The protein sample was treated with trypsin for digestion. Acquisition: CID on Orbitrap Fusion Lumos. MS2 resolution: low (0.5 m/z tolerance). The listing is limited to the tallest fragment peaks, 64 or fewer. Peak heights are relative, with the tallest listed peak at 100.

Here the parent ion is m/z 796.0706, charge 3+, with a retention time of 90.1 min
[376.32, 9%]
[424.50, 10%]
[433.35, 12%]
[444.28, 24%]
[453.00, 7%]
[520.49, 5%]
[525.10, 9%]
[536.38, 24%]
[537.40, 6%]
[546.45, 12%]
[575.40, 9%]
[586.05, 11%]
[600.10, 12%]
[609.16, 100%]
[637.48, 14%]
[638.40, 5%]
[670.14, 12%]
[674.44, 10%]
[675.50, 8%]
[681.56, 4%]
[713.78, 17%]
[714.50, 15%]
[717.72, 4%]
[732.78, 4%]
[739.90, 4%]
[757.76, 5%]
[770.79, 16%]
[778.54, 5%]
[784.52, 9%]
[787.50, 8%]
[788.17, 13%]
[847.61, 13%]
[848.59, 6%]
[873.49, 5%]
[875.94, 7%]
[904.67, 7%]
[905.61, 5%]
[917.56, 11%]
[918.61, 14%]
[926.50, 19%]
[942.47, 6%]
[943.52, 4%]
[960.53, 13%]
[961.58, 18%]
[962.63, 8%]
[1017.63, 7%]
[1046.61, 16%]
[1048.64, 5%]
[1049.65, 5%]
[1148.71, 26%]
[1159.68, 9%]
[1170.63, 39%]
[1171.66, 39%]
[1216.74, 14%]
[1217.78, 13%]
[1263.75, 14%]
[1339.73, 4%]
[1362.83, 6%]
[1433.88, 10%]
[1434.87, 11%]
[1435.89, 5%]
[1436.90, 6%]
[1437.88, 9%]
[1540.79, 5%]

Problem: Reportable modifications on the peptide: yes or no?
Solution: Yes: a TMT 6/10/11-plex tag on the N-terminus, carbamidomethylation on C19 and a TMT 6/10/11-plex tag on K20.

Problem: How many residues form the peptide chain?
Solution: 20 residues in total.

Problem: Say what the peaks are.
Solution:
376.32: y1 +K(tmt)
536.38: y2 +C(cam)
637.48: y3 +T
847.61: y5 +PL
424.50: y5(2+)
904.67: y6 +G
453.00: y6(2+)
961.58: y7 +G
1048.64: y8 +S
525.10: y8(2+)
1216.74: y10 +PA
609.16: y10(2+)
757.76: y13(2+) +SPL
873.49: b7
960.53: b8 +S
1170.63: b10 +PL
586.05: b10(2+)
670.14: b12(2+) +PA
770.79: b15(2+) +SGG
600.10: y10-H2O(2+)
942.47: b8-H2O
713.78: b13(2+) or y12(2+)
537.40: y2 M+1
638.40: y3 M+1
848.59: y5 M+1
905.61: y6 M+1
962.63: y7 M+1
1217.78: y10 M+1

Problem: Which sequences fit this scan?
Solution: (tmt)-SDPDGGDSPLPASGGPLTC(cam)K(tmt)
Probability: 0.99

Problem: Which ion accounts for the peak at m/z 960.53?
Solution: At m/z 960.53: b8, corresponding to the first 8 residues (SDPDGGDS), charge 1+.

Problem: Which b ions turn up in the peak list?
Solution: b7, b8, b10, b12 and b15.

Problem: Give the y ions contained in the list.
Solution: y1, y2, y3, y5, y6, y7, y8, y10 and y13.